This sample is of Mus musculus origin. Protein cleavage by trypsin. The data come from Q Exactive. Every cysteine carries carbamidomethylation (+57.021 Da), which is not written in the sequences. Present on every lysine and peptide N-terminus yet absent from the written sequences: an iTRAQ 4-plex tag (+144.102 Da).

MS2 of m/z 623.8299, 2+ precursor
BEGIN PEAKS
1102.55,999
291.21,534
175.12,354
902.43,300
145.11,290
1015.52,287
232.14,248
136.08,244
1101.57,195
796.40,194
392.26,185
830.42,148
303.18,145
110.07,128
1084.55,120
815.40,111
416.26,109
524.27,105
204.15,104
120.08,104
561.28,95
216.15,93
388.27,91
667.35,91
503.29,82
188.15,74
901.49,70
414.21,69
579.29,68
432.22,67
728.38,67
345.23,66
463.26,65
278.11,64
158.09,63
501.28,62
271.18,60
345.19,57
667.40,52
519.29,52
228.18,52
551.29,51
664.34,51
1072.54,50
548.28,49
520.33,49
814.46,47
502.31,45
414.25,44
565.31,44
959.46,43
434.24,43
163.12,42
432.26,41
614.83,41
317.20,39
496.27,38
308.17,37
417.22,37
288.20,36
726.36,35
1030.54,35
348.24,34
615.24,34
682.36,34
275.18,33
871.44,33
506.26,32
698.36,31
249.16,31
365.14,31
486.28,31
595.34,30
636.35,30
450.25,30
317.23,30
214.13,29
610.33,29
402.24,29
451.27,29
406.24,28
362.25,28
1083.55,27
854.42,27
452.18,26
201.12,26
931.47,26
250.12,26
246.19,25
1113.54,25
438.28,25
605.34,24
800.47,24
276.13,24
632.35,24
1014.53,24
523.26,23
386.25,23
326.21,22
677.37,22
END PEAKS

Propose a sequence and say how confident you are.
SLSSYNYIR (confidence 99%)

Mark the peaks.
  175.12 y1
  902.43 y7
  145.11 intact tag
  1015.52 y8
  232.14 b1
  136.08 imm(Y)
  796.40 b6
  815.40 y6
  204.15 a1
  728.38 y5
  345.23 b2
  158.09 y1-NH3
  501.28 b4-H2O
  271.18 y2-NH3
  519.29 b4
  664.34 b5-H2O
  1072.54 b8
  548.28 y4-NH3
  414.25 b3-H2O
  565.31 y4
  959.46 b7
  434.24 y3-NH3
  432.26 b3
  614.83 p-H2O++
  288.20 y2
  682.36 b5
  365.14 internal SYN
  317.23 a2
  451.27 y3
  452.18 internal SSYN
  931.47 a7

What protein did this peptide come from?
Unconventional myosin-Id (Myo1d, Q5SYD0), residues 224 to 232.